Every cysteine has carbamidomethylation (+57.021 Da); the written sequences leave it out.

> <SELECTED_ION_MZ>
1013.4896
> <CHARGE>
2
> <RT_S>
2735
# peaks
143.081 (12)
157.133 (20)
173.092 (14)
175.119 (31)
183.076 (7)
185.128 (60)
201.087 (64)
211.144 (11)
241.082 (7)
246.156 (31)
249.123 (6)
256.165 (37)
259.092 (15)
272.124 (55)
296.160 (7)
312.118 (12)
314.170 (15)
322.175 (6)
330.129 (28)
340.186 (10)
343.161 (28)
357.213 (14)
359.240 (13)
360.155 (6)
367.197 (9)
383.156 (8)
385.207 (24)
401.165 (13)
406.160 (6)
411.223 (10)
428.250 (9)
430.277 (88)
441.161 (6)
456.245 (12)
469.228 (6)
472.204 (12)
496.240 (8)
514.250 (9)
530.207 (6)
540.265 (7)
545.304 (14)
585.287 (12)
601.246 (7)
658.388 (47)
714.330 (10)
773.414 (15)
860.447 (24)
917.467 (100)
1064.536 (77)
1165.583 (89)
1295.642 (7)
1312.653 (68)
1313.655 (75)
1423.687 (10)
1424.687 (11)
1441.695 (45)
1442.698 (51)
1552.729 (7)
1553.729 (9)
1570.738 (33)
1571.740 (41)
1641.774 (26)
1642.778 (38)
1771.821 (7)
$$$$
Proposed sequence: LAAEAEEFTFGSDLDAIAR - 0.99
PTMs: none; Elemental formula: C89H136N22O32; Share of listed intensity explained: 91%
Peaks accounted for: internal-AA at 143.081; a2 at 157.133; internal-AE-CO at 173.092; y1 at 175.119; internal-AE-H2O at 183.076; b2 at 185.128; internal-AE at 201.087; internal-EE-H2O at 241.082; y2 at 246.156; internal-FT at 249.123; b3 at 256.165; internal-EE at 259.092; internal-AAE at 272.124; internal-EAE-H2O at 312.118; internal-EAE at 330.129; internal-AAEA at 343.161; a4 at 357.213; y3 at 359.240; b4-H2O at 367.197; b4 at 385.207; internal-AEAE at 401.165; internal-EEF at 406.160; a5 at 428.250; y4 at 430.277; b5 at 456.245; y5 at 545.304; b6 at 585.287; y6 at 658.388; b7 at 714.330; y7 at 773.414; y8 at 860.447; y9 at 917.467; y10 at 1064.536; y11 at 1165.583; y12 at 1312.653; y12 iso1 at 1313.655; y13-H2O at 1423.687; y13-H2O iso1 at 1424.687; y13 at 1441.695; y13 iso1 at 1442.698; y14-H2O at 1552.729; y14-H2O iso1 at 1553.729; y14 at 1570.738; y14 iso1 at 1571.740; y15 at 1641.774; y15 iso1 at 1642.778

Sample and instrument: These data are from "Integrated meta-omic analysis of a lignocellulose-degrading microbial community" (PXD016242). Sample conditions: organism: SEM1b microbial consortium (Ruminiclostridium thermocellum, Coprothermobacter proteolyticus, Methanothermobacter thermautotrophicus and others); material: cells from culture; medium: spruce cellulose medium; time: 13 h. Digestion was done with trypsin. Spectra were acquired by HCD fragmentation; the instrument was Q Exactive.